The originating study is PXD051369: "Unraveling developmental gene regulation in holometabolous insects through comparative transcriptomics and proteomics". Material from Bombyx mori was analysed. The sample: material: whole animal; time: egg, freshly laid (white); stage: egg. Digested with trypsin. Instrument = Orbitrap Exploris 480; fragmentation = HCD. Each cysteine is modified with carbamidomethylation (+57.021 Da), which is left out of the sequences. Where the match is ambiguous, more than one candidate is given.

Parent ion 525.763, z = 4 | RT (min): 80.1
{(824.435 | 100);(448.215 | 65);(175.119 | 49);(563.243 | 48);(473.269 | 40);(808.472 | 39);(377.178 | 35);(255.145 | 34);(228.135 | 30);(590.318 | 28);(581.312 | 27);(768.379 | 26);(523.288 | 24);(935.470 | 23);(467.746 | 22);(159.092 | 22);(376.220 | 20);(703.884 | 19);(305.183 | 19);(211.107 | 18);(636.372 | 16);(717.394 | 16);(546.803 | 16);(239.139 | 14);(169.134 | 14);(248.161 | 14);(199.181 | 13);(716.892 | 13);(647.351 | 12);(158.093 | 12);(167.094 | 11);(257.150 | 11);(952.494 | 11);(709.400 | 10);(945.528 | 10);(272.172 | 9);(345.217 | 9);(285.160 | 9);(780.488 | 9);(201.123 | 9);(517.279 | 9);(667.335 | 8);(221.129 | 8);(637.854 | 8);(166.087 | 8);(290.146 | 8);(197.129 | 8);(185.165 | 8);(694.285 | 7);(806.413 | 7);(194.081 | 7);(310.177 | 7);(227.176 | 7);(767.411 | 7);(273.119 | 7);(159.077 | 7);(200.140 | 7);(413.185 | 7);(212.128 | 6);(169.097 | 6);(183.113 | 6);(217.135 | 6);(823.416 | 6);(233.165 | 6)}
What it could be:
  IDRPAGVVHFSLNMDASDR | high, 99%
Mods: none; Elemental formula: C89H142N28O29S; Calculated monoisotopic mass: 2099.0218 Da; Bond coverage: 11 of 18; Source protein: Proteasome 26S non-ATPase subunit 12 (692900, Q2F5W8); Position in protein: 395-413; Species: Bombyx mori; Neutral mass: 2099.023 Da; Residues whose order the peaks leave open: I1-V7, L12-N13
Peak labels:
{(824.435 | 100) ?;(448.215 | 65) y4;(175.119 | 49) y1;(563.243 | 48) y5;(473.269 | 40) b9++;(808.472 | 39) b8;(377.178 | 35) y3;(255.145 | 34) ?;(228.135 | 30) ?;(590.318 | 28) b11++;(581.312 | 27) b11-H2O++;(768.379 | 26) ?;(523.288 | 24) ?;(935.470 | 23) ?;(467.746 | 22) ?;(159.092 | 22) ?;(376.220 | 20) ?;(703.884 | 19) b13++;(305.183 | 19) ?;(211.107 | 18) b2-H2O;(636.372 | 16) ?;(717.394 | 16) ?;(546.803 | 16) b10++;(239.139 | 14) ?;(169.134 | 14) ?;(248.161 | 14) ?;(199.181 | 13) ?;(716.892 | 13) ?;(647.351 | 12) ?;(158.093 | 12) y1-NH3;(167.094 | 11) ?;(257.150 | 11) ?;(952.494 | 11) ?;(709.400 | 10) b7;(945.528 | 10) b9;(272.172 | 9) ?;(345.217 | 9) ?;(285.160 | 9) ?;(780.488 | 9) ?;(201.123 | 9) a2;(517.279 | 9) ?;(667.335 | 8) ?;(221.129 | 8) ?;(637.854 | 8) b12-H2O++;(166.087 | 8) ?;(290.146 | 8) y2;(197.129 | 8) ?;(185.165 | 8) ?;(694.285 | 7) y6;(806.413 | 7) ?;(194.081 | 7) ?;(310.177 | 7) ?;(227.176 | 7) ?;(767.411 | 7) ?;(273.119 | 7) y2-NH3;(159.077 | 7) internal AS;(200.140 | 7) ?;(413.185 | 7) ?;(212.128 | 6) ?;(169.097 | 6) internal PA;(183.113 | 6) ?;(217.135 | 6) ?;(823.416 | 6) ?;(233.165 | 6) ?}
Probably mixed in: VQGMLFAGTK (2+, m/z 526.28): b2 228.135, y2 248.161, y3 305.183, y4 376.220, y5 523.288, y6 636.372, y7 767.411, y8 824.435, y9 952.494